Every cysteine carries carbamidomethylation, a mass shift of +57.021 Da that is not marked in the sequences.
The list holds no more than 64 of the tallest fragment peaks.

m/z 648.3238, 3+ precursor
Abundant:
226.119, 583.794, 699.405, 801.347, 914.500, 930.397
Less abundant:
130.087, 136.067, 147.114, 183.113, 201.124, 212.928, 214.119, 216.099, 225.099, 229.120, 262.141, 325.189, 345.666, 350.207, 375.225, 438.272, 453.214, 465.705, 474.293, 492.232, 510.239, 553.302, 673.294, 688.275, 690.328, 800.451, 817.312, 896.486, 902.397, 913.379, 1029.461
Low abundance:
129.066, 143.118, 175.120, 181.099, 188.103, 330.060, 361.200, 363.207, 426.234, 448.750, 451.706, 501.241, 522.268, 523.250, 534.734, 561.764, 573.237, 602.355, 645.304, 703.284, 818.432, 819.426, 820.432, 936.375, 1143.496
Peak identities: 147.11 = y1+; 262.14 = y2+; 375.23 = y3+; 474.29 = y4+; 602.36 = y5+; 699.41 = y6+; 350.21 = y6++; 800.45 = y7+; 914.50 = y8+; 229.12 = b2+; 453.21 = b4+; 510.24 = b5+; 673.29 = b6+; 801.35 = b7+; 930.40 = b8+; 465.71 = b8++; 1029.46 = b9+; 1143.50 = b10+; 130.09 = y1-NH3+; 896.49 = y8-H2O+; 448.75 = y8-H2O++; 913.38 = b8-NH3+; 201.12 = a2+; 645.30 = a6+; 902.40 = a8+; 188.10 = int. NT-CO; 214.12 = int. VN; 216.10 = int. NT; 225.10 = int. SH; 226.12 = int. PQ; 325.19 = int. PQV; 426.23 = int. TPQV; 438.27 = int. PQVL; 553.30 = int. PQVLD
Suggested sequence: LDSHGYQEVNTPQVLDK (firm, 99%)
Mods: none; Molecular formula: C84H131N23O30; Calculated monoisotopic mass: 1941.9432 Da; Explained intensity: 78%; Cleavages seen: 14 of 16; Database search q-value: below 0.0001; Source protein: Threonine--tRNA ligase (thrS, Q57D65); Location: 288-304; Organism: Brucella abortus; Order not shown by the fragments: L1-D2, S3-H4

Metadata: Sampled organism(s): Brucella abortus. Cells were washed, sonicated in lysis buffer, then proteins were reduced, alkylated and trypsin-digested in solution. Nano-LC C18, 195 min gradient, Q Exactive HF, data-dependent top-15 HCD, label-free quantification with Proteome Discoverer/SEQUEST. Sample conditions: strain: 104-M; material: cells. The protease used was trypsin.